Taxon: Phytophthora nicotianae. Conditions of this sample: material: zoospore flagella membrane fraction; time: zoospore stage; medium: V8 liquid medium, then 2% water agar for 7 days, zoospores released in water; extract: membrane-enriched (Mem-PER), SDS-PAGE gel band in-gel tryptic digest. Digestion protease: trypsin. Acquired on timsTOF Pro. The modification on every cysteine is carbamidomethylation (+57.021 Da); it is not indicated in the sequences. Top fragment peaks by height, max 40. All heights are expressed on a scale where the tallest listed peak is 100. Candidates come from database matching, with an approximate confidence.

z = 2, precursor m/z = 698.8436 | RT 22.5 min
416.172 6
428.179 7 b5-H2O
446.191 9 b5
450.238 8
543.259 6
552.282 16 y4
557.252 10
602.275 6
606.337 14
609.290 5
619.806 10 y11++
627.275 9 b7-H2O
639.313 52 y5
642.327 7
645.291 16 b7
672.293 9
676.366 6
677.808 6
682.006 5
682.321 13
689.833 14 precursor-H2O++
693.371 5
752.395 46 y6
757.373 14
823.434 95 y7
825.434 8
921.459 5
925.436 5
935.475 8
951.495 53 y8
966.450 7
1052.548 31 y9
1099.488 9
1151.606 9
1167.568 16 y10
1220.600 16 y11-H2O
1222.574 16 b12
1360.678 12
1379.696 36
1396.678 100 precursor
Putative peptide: SAADTQALSDYVR
Reliability: confident, 99%
PTMs: none
Formula: C58H93N17O23
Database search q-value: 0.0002
Specificity: one end was not made by the enzyme